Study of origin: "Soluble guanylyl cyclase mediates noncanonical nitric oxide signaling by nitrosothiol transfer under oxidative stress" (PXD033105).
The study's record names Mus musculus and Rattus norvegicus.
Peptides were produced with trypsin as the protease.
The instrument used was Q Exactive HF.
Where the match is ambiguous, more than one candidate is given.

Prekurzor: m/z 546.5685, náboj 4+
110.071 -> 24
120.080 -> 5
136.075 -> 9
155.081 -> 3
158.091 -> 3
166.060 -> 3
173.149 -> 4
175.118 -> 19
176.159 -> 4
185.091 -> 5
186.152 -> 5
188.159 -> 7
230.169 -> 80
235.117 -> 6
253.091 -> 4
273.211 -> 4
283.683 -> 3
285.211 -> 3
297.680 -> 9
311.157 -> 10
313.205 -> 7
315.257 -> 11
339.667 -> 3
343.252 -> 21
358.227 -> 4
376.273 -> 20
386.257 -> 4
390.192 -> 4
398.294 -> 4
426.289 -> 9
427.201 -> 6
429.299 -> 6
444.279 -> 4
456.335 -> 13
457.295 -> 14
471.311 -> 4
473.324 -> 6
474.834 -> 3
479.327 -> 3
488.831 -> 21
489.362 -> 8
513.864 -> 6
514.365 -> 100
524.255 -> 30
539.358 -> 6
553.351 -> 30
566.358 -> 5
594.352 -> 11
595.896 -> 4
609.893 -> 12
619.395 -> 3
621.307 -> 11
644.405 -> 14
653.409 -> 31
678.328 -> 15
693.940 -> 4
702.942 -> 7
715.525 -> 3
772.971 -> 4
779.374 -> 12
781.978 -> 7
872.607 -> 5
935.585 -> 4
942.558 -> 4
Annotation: intact tag = 230.169, b7(2+) = 653.409, y4 = 524.255, b5(2+) = 553.351, immonium H = 110.071, b1 = 343.252, b4(2+) = 488.831, y1 = 175.118, y6 = 678.328, b7-H2O(2+) = 644.405, b2 = 456.335, y7 = 779.374, b6(2+) = 609.893, a1 = 315.257, y5 = 621.307, y5(2+) = 311.157, immonium Y = 136.075, b10(2+) = 781.978, b8(2+) = 702.942, int(PH) = 235.117, y3 = 427.201, b10-H2O(2+) = 772.971, int(HD) = 253.091, y7(2+) = 390.192, b8-H2O(2+) = 693.940, y6(2+) = 339.667, int(GP) = 155.081, b3 = 619.395, y1-NH3 = 158.091
Best hit: (tmt)-IIYK(tmt)EISVTGPPHDR
Match confidence: 0.99
Theoretical neutral mass: 2182.2516 Da | Error: -3.1 ppm | Share of listed intensity explained: 59% | Bond coverage: 13 of 14 | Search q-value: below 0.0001 | Protein's organism: Rattus norvegicus